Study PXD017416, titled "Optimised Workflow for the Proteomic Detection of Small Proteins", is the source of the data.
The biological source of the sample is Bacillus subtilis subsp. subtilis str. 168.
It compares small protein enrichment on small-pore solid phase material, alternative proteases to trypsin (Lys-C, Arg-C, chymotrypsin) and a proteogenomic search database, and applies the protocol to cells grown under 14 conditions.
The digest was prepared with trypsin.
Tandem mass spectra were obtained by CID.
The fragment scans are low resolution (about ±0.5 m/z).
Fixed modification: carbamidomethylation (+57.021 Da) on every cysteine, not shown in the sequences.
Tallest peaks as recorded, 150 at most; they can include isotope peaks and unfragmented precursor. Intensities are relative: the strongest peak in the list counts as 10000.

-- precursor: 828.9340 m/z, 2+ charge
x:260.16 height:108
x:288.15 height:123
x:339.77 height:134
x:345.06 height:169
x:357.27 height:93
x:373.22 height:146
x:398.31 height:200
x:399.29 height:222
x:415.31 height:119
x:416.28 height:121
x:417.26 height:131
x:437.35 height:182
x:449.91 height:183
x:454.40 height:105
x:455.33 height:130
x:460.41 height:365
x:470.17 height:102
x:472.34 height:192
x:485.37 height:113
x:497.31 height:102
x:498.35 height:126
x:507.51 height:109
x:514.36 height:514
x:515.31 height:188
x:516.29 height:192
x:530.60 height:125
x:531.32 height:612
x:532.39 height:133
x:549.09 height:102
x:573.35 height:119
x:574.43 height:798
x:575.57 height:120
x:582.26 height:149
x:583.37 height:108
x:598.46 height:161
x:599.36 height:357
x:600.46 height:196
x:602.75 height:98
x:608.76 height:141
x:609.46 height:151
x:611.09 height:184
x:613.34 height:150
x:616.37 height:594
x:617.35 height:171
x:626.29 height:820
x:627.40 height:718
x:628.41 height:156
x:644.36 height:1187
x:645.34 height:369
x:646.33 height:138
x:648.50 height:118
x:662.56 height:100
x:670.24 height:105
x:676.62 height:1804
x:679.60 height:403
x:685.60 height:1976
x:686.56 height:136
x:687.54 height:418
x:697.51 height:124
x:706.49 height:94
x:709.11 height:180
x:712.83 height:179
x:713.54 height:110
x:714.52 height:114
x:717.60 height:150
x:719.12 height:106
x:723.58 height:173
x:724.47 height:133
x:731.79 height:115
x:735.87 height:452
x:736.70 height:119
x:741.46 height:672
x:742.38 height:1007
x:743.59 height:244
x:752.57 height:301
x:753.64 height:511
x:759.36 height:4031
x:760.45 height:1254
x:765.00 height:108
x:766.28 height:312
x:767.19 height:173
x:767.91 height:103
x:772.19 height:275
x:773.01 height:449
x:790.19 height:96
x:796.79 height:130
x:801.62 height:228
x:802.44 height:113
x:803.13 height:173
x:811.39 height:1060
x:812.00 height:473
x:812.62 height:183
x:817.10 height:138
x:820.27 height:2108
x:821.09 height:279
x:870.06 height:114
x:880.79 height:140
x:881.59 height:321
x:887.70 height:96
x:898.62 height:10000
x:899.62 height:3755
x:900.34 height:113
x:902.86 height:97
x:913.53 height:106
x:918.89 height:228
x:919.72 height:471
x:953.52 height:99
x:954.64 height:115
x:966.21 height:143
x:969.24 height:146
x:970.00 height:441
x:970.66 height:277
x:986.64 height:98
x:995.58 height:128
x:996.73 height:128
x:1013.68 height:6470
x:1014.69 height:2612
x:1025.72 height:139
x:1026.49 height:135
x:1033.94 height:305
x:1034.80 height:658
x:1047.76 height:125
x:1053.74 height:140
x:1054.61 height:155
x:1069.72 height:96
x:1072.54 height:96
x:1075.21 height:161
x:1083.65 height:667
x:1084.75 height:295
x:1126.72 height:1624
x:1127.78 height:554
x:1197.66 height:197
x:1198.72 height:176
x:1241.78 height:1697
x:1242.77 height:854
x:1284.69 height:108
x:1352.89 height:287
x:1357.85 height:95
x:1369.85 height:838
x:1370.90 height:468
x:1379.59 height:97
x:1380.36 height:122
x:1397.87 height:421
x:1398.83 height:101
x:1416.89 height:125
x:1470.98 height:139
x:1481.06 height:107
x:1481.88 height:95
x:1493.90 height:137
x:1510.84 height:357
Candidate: WTQDLDPNLNSILK
Est. probability: 99%
Elemental formula: C74H117N19O24 | Theoretical neutral mass: 1655.8519 Da | Error: +0.9 ppm | Bonds covered: 11 of 13 | Source protein: Melibiose/raffinose/stachyose-binding protein MelE (melE, O34335) | Organism: Bacillus subtilis
Matched peaks: b3-NH3 = 399.29, y4 = 460.41, b4-NH3 = 514.36, b4-NH3+i = 515.31, b4 = 531.32, b4+i = 532.39, y5 = 574.43, y5+i = 575.57, a5 = 616.37, b5-H2O = 626.29, b5 = 644.36, b5+i = 645.34, y12-H2O^2 = 676.62, y12^2 = 685.60, y6 = 687.54, b6-H2O = 741.46, b6-NH3 = 742.38, b6 = 759.36, b6+i = 760.45, y7 = 801.62, y7+i = 802.44, prec-H2O^2 = 820.27, y8-NH3 = 881.59, y8 = 898.62, y8+i = 899.62, y9 = 1013.68, y9+i = 1014.69, b9 = 1083.65, b9+i = 1084.75, y10 = 1126.72, y10+i = 1127.78, y11 = 1241.78, y11+i = 1242.77, y12 = 1369.85, y12+i = 1370.90, b12 = 1397.87, b12+i = 1398.83, b13 = 1510.84